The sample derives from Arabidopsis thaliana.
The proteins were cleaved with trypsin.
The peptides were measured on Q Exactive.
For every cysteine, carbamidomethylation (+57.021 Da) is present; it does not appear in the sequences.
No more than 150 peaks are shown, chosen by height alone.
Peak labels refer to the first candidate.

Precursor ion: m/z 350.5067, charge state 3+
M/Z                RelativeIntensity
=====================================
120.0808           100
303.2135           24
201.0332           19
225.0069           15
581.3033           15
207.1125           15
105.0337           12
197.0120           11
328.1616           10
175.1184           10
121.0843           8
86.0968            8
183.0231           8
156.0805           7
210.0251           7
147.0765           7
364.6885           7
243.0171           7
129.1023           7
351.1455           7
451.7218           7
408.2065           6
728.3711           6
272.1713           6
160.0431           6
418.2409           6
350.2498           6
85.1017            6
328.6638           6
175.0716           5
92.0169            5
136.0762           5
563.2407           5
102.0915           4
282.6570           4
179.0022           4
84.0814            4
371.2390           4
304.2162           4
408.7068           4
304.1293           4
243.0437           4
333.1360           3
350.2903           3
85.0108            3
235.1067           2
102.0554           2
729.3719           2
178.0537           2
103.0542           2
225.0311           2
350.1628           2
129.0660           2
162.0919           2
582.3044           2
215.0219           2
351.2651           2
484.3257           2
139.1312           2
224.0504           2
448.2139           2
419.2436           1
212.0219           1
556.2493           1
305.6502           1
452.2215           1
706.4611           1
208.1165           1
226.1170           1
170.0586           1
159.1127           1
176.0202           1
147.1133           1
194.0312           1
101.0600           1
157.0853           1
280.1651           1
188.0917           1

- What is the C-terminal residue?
  R, arginine.

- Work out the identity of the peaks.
  175.1184 is y1, 303.2135 is y2, 418.2409 is y3, 581.3033 is y4, 728.3711 is y5, 364.6885 is y5++, 408.2065 is y6++, 451.7218 is y7++, 235.1067 is b2, 304.1293 is b3-H2O, 207.1125 is a2, 147.0765 is int(SS-CO), 175.0716 is int(SS), 84.0814 is immonium K-NH3, 120.0808 is immonium F, 136.0762 is immonium Y, 121.0843 is immonium F isotope, 208.1165 is a2 isotope, 304.2162 is y2 isotope, 408.7068 is y6++ isotope, 419.2436 is y3 isotope, 452.2215 is y7++ isotope, 582.3044 is y4 isotope, 729.3719 is y5 isotope

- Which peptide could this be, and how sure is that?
  FSSFYDKR (0.99)